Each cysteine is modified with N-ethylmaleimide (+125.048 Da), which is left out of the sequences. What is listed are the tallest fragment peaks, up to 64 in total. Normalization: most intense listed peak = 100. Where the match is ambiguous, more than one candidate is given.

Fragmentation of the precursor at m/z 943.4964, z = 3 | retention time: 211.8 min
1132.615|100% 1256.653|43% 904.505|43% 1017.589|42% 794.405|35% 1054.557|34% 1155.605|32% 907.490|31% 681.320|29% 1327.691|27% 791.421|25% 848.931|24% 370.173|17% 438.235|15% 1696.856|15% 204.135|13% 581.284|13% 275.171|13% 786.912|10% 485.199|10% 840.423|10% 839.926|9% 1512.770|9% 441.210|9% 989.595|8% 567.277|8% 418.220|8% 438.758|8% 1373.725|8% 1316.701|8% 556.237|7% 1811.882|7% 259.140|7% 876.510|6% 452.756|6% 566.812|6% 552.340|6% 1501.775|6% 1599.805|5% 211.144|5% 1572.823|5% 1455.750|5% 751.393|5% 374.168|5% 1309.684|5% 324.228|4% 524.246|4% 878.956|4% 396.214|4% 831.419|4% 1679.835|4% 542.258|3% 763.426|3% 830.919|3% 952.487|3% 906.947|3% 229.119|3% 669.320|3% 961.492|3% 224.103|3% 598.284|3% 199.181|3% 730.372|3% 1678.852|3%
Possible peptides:
#1 FNRYPLIIDPSGQATTFLLNEYAGK (99%)
PTMs: none | Formula: C131H198N32O38 | Precursor mass error: +4.6 ppm | Explained intensity: 92% | Bonds covered: 20 of 24 | Source protein: Dynein heavy chain, cytoplasmic (Dhc64C, P37276) | Residues: 3569-3593 | Measured neutral mass: 2827.467 Da
Labelled peaks: 204.14 y2, 211.14 int. PL, 229.12 int. ID, 275.17 y3, 324.23 int. PLI, 370.17 int. PSGQ, 396.21 b6²⁺, 418.22 b3, 438.24 y4, 441.21 int. PSGQA, 452.76 b7²⁺, 542.26 int. PSGQAT, 552.34 int. PLIID, 566.81 b9²⁺, 567.28 y5, 581.28 b4, 681.32 y6, 751.39 b13²⁺, 763.43 a6, 786.91 b14²⁺, 791.42 b6, 794.41 y7, 839.93 y16-H2O²⁺, 840.42 y16-NH3²⁺, 848.93 y16²⁺, 876.51 a7, 878.96 b16-H2O²⁺, 904.51 b7, 907.49 y8, 952.49 b17-H2O²⁺, 961.49 b17²⁺, 989.60 a8, 1017.59 b8, 1054.56 y9, 1132.62 b9, 1155.61 y10, 1256.65 y11, 1309.68 y12-H2O, 1316.70 b11, 1327.69 y12, 1373.73 b12, 1455.75 y13, 1501.78 b13, 1512.77 y14, 1572.82 b14, 1599.81 y15, 1678.85 y16-H2O, 1679.84 y16-NH3, 1696.86 y16, 1811.88 y17

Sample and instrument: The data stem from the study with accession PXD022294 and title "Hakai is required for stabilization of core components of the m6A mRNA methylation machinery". The material is from Drosophila melanogaster. Recorded for this sample: strain: S2R+; material: cells; genotype: control knockdown (lacZ dsRNA). enzyme=trypsin. Instrument and fragmentation method: Q Exactive Plus, HCD.